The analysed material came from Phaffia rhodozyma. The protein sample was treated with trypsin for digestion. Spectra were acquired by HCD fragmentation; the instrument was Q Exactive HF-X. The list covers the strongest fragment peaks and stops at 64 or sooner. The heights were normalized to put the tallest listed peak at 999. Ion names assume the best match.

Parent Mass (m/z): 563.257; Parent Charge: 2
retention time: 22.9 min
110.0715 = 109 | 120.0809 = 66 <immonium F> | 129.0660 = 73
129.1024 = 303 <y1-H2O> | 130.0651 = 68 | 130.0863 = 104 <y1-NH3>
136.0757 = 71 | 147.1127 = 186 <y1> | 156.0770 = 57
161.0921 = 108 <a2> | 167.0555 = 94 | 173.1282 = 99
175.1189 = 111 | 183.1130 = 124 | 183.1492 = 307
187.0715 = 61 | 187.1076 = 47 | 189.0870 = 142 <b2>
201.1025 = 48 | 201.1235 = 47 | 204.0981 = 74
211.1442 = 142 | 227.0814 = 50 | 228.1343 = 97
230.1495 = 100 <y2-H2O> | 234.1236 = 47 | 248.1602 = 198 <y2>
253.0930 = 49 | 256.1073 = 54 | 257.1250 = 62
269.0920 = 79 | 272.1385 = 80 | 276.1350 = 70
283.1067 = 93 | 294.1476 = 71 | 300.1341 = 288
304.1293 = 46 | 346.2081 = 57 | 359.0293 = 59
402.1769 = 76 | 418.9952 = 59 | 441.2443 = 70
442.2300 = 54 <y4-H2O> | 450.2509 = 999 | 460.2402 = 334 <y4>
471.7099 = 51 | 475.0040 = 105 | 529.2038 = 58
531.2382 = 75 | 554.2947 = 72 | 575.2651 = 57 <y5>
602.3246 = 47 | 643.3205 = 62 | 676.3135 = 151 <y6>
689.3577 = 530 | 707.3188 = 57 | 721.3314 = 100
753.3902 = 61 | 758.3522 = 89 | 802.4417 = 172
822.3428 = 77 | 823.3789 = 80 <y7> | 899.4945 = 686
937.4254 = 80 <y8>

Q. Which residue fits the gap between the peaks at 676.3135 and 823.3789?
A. Peak-to-peak difference 147.0654; matches phenylalanine (F), residue mass 147.0684.

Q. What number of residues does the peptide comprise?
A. Peptide length = 10 residues.

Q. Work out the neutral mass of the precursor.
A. Neutral mass: 1124.499 Da; formula: (m/z − 1.00728) × 2.

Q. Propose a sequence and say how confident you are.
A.
* TSNFTDPDTK, probability 99%
Probable second peptide in the scan: GAVPLSQQAQK (2+, m/z 563.81): b2 129.07, b3 228.13, y3 346.21, y5 602.32, y6 689.36, y7 802.44, y8 899.49